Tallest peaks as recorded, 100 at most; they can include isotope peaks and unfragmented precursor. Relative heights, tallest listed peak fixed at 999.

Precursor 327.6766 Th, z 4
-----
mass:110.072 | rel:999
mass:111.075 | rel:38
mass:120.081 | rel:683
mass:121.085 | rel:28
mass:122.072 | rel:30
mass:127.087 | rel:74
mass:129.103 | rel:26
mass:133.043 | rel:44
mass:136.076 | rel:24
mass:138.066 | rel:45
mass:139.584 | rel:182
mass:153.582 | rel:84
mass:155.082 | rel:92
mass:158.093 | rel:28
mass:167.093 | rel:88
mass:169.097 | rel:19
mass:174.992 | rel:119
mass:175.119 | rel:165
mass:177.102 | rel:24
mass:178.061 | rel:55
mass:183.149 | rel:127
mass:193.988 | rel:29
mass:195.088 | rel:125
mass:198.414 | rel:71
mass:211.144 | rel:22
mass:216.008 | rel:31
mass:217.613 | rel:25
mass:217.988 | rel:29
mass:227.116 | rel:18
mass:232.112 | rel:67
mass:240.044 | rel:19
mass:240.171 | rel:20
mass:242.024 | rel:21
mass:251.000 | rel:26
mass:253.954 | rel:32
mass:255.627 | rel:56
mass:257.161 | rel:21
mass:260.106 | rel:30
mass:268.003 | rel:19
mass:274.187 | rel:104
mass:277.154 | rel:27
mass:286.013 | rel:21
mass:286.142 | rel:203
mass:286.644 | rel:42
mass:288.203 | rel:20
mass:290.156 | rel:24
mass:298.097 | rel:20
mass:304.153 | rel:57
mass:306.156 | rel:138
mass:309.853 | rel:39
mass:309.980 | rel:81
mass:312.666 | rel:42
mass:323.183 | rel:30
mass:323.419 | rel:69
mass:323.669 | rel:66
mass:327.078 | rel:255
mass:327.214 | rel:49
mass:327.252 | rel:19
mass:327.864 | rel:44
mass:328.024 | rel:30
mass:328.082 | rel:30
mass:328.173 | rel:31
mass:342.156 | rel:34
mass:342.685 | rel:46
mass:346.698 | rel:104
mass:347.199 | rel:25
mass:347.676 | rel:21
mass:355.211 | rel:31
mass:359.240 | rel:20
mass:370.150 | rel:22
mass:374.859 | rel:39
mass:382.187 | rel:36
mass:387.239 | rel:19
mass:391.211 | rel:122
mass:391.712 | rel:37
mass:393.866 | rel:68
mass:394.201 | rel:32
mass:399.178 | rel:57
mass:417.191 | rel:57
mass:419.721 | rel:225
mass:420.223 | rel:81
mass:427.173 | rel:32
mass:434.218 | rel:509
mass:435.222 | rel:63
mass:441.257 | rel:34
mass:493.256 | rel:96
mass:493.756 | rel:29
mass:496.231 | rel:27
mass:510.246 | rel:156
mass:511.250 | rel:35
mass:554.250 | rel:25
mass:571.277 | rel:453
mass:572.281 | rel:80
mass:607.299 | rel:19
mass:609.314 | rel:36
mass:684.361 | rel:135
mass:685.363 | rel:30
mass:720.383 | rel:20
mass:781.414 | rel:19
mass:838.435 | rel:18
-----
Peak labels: immonium H = 110.072, immonium H isotope = 111.075, immonium F = 120.081, immonium F isotope = 121.085, int(GP-CO) = 127.087, immonium C(cam) = 133.043, b3-NH3++ = 153.582, int(GP) = 155.082, y1-NH3 = 158.093, int(GH-CO) = 167.093, b2-NH3 = 169.097, y1 = 175.119, int(PI-CO) = 183.149, int(GH) = 195.088, int(PI) = 211.144, y3++ = 217.613, b4-NH3++ = 227.116, int(C(+57.02)V-CO) = 232.112, b5-NH3++ = 255.627, y2-NH3 = 257.161, int(C(+57.02)V) = 260.106, y2 = 274.187, y4++ = 286.142, y4++ isotope = 286.644, int(HC(+57.02)) = 298.097, b6-NH3++ = 304.153, b3-NH3 = 306.156, b6++ = 312.666, b3 = 323.183, p-NH3++++ = 323.419, p-NH3++++ isotope = 323.669, int(GHF) = 342.156, y5++ = 342.685, y9+++ = 374.859, y6++ = 391.211, y6++ isotope = 391.712, y10+++ = 393.866, y10+++ isotope = 394.201, int(GHFG) = 399.178, y3-NH3 = 417.191, y7++ = 419.721, y7++ isotope = 420.223, y3 = 434.218, y3 isotope = 435.222, y8++ = 493.256, y8++ isotope = 493.756, b5-NH3 = 510.246, b5-NH3 isotope = 511.250, y4-NH3 = 554.250, y4 = 571.277, y4 isotope = 572.281, b6-NH3 = 607.299, y5 = 684.361, y5 isotope = 685.363, b7-NH3 = 720.383, y6 = 781.414, y7 = 838.435
Rank 1: KGHFGPIHC(+57.02)VR, probability 0.99
Modified residues: carbamidomethylation on C9 | Formula: C58H90N20O13S | Explained intensity: 76% | Bonds covered: 10 of 10 | Protein's organism: Homo sapiens | Observed mass: 1306.677 Da

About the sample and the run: This one is from Homo sapiens. Recorded for this sample: strain: HEK293; material: cells; fraction: 05. Peptide fragmentation: HCD.